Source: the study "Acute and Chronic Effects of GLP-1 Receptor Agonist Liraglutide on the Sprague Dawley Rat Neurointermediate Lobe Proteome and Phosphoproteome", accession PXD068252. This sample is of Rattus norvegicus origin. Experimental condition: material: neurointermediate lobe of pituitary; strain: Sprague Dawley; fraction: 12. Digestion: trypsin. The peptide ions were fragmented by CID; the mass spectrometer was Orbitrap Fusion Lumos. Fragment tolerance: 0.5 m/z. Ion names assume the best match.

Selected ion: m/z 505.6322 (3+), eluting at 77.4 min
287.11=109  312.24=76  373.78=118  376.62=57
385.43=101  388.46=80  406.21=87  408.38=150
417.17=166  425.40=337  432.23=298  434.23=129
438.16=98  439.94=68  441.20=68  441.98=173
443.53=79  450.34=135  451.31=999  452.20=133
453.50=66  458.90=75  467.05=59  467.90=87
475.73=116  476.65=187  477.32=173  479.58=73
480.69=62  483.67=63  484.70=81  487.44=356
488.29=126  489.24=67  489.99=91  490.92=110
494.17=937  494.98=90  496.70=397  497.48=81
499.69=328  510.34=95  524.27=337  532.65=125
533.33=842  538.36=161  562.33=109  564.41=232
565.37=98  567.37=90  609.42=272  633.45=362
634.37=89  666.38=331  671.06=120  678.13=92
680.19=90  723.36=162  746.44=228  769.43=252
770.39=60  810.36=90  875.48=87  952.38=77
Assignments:
312.24: y2
373.78: b5(2+)
385.43: y6(2+)
425.40: y3
441.98: y7(2+)
477.32: y8(2+)
499.69: p-H2O(3+)
538.36: y4
562.33: b3 or y10(2+)
609.42: y5
633.45: b4
634.37: b4 iso1
671.06: b10(2+)
746.44: b5
769.43: y6
770.39: y6 iso1
Peptide call: (tmtpro)-SGLALC(cam)AIIHR
Estimated confidence: 99%
Mods: a TMTpro tag on the N-terminus and carbamidomethylation on C6
Molecular formula: C60[13C]7H116N18[15N]2O17S
Mass error: +1.6 ppm
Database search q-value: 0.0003
Source protein: F-actin monooxygenase (Mical3, A0A8I6A4K7)
Protein's organism: Rattus norvegicus
Precursor neutral mass: 1513.875 Da
Residues whose order the peaks leave open: S1-L3